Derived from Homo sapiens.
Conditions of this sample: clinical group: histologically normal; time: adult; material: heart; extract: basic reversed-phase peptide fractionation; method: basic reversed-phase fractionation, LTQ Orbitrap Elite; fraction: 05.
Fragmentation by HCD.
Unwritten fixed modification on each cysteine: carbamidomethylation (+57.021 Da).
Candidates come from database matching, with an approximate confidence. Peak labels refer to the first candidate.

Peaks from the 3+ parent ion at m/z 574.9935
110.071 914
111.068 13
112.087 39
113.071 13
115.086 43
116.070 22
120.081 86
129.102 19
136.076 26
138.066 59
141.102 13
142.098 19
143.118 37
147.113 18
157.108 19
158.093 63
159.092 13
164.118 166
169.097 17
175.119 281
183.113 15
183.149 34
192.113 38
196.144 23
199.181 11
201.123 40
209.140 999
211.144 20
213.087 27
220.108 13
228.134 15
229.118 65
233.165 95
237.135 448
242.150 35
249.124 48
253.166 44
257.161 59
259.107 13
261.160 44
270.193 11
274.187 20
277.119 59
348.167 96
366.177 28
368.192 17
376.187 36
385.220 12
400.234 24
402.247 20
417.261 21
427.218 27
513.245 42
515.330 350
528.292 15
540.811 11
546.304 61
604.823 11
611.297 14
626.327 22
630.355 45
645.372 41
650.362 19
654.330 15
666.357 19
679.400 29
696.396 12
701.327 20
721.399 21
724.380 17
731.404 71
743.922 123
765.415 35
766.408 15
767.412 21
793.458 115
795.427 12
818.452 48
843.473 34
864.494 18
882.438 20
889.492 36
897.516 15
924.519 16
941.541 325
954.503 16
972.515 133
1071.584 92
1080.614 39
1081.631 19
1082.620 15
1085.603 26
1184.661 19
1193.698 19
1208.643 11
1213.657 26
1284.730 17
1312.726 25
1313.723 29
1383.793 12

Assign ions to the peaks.
Imm-H 110.071, Imm-R-NH3 112.087, Imm-F 120.081, y_1-H2O 157.108, y_1-NH3 158.093, y_1 175.119, int. PL-CO 183.149, int. VE-CO 201.123, a_2 209.140, int. PL 211.144, int. QV 228.134, int. VE 229.118, int. FL-CO 233.165, b_2 237.135, int. LQ 242.150, int. EF-CO 249.124, y_2-NH3 257.161, int. EF-H2O 259.107, int. FL 261.160, int. LR 270.193, y_2 274.187, int. EF 277.119, b_3-H2O 348.167, b_3 366.177, int. VEF 376.187, y_3-NH3 385.220, y_3 402.247, int. FLR 417.261, int. PLTD 427.218, b_4 513.245, y_4 515.330, y_9-NH3^2 540.811, int. EFLR 546.304, b_10^2 604.823, b_5 626.327, y_5 630.355, y_11^2 679.400, y_6 731.404, y_12^2 743.922, y_13^2 793.458, y_8-NH3 924.519, y_8 941.541, y_9-NH3 1080.614, y_10-NH3 1193.698, b_10 1208.643

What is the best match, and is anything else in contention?
HVEFLRPLTDLQVR
Confidence: 0.99

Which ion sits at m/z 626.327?
m/z 626.327 = b_5; the first 5 residues (HVEFL), charge 1+.

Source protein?
Titin (TTN, Q8WZ42), residues 13300 to 13313.